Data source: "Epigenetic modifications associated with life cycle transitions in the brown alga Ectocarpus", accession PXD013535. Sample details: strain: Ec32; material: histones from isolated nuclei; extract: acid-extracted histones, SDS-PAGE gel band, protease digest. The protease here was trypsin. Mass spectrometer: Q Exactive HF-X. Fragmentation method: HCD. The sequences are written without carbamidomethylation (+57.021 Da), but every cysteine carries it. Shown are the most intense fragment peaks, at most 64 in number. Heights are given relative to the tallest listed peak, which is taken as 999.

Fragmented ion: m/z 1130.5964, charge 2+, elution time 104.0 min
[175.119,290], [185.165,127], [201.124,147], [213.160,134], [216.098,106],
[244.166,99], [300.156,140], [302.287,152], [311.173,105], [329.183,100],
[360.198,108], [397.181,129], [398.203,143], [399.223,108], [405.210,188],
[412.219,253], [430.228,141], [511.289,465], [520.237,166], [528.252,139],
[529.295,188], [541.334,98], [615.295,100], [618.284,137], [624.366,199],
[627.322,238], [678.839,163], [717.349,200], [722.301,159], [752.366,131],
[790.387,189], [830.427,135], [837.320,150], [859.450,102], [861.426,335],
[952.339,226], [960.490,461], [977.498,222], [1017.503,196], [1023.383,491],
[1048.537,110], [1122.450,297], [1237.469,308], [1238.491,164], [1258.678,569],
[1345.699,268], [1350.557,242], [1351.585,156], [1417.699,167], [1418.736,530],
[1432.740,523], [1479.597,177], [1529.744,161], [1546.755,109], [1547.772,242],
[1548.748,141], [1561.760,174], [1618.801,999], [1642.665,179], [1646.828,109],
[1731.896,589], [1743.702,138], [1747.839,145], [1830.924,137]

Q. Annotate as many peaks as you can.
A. 175.119: y1 +R | 360.198: y4 +AGG | 618.284: y6 +EE | 717.349: y7 +V | 830.427: y8 +I | 977.498: y9 +F | 1048.537: y10 +A | 1258.678: y12 +PL | 1345.699: y13 +S | 1432.740: y14 +S | 1561.760: y15 +E | 1618.801: y16 +G | 1731.896: y17 +L | 1830.924: y18 +V | 216.098: b3 +TGG | 329.183: b4 +L | 430.228: b5 +T | 529.295: b6 +V | 960.490: y9-NH3 | 311.173: b4-H2O | 412.219: b5-H2O | 511.289: b6-H2O | 624.366: b7-H2O | 185.165: int(VL-CO) | 201.124: int(TV) | 213.160: int(VL) | 300.156: int(LGE) | 399.223: int(VLGE)

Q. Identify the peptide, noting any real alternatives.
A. TGGLTVLGESSPLAFIVEEAGGR
Match probability: 99%
Also possible: n/a

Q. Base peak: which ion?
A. The ion observed at m/z 1618.801 is y16. It represents the last 16 residues (GESSPLAFIVEEAGGR), charge 1+.

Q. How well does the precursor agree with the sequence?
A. The m/z should be 1130.5946 in theory, so the error is +1.6 ppm.

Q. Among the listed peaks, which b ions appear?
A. b3, b4, b5 and b6.

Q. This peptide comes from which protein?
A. fructose-bisphosphatase (Esi_0062_0104, D8LR64), residues 286 to 308.